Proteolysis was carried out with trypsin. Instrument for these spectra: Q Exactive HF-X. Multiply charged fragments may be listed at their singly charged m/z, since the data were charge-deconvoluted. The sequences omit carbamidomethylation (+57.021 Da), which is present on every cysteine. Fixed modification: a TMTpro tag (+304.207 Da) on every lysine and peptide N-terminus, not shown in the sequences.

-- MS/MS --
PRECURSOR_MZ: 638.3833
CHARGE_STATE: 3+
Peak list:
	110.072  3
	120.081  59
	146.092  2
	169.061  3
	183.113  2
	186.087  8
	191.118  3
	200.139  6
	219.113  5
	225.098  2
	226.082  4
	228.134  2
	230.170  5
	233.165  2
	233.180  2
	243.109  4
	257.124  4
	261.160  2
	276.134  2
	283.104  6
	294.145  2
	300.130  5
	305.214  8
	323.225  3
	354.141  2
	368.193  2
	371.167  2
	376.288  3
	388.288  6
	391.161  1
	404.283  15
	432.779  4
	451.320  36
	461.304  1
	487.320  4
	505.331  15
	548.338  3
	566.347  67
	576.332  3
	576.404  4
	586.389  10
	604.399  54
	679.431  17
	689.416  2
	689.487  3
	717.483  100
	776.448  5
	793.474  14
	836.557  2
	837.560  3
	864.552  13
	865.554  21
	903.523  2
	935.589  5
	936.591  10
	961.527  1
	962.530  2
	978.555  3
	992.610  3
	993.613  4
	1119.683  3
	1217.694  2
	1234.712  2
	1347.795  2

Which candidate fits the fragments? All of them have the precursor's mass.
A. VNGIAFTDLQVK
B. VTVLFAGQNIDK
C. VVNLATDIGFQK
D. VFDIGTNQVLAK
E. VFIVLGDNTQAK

Final answer: B, VTVLFAGQNIDK. Ion matches (b and y): 2 for A, 14 for B, 2 for C, 2 for D and 2 for E.

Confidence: very high, 99%
Identified fragments: immonium F = 120.081, internal GQ = 186.087, internal FA-CO = 191.118, internal NI-CO = 200.139, internal FA = 219.113, internal NI = 228.134, internal LF-CO = 233.165, internal QN = 243.109, internal AGQ = 257.124, internal LF = 261.160, internal FAG = 276.134, internal GQN = 300.130, cleaved tag = 305.214, internal AGQN = 371.167, a1 = 376.288, b1 = 404.283, y1 = 451.320, b2-H2O = 487.320, b2 = 505.331, y2-H2O = 548.338, y2 = 566.347, a3 = 576.404, b3-H2O = 586.389, b3 = 604.399, y3 = 679.431, a4 = 689.487, b4 = 717.483, y4-NH3 = 776.448, y4 = 793.474, a5 = 836.557, b5 = 864.552, y5-H2O = 903.523, b6 = 935.589, y6-NH3 = 961.527, y6-NH3+i = 962.530, y6 = 978.555, b7 = 992.610, b9-NH3 = 1217.694, b9 = 1234.712, b10 = 1347.795